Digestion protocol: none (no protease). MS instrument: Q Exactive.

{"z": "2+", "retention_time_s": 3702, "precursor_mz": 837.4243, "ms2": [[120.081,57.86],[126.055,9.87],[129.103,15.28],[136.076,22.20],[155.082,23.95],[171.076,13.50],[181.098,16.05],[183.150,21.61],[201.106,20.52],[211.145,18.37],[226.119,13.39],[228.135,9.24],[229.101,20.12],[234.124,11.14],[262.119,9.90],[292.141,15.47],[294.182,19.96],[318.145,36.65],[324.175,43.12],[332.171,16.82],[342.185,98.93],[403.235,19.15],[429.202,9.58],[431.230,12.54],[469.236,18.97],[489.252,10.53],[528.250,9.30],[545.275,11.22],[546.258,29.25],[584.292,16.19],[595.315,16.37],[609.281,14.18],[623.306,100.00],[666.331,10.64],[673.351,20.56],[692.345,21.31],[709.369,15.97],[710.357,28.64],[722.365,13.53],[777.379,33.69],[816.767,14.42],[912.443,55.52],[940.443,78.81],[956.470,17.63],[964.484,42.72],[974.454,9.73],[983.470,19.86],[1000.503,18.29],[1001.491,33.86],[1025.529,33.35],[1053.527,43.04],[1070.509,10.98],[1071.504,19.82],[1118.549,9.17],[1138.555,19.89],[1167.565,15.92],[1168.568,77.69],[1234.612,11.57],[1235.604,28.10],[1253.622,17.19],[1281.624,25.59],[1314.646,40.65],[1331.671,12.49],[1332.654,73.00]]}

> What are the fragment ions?
120.081	imm(F)
136.076	imm(Y)
201.106	a2
229.101	b2
262.119	y2-H2O
292.141	int HPG
318.145	int PGY
324.175	b3-H2O
332.171	int PPH
342.185	b3
429.202	int HPGH
431.230	int PGYI
545.275	int PGYIN
609.281	int PGHPGY
623.306	int PPHPGH
673.351	b6
710.357	y6
964.484	b9
1001.491	y9
1118.549	b11
1138.555	y10
1235.604	y11
1253.622	a12
1281.624	b12
1332.654	y12

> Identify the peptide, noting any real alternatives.
1. MPLPPHPGHPGYINF - 0.90

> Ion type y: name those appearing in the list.
y6, y9, y10, y11 and y12.

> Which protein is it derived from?
Amelogenin, X isoform (AMELX, Q99217), residues 17 to 31; it is shared, with other genes numbering 1.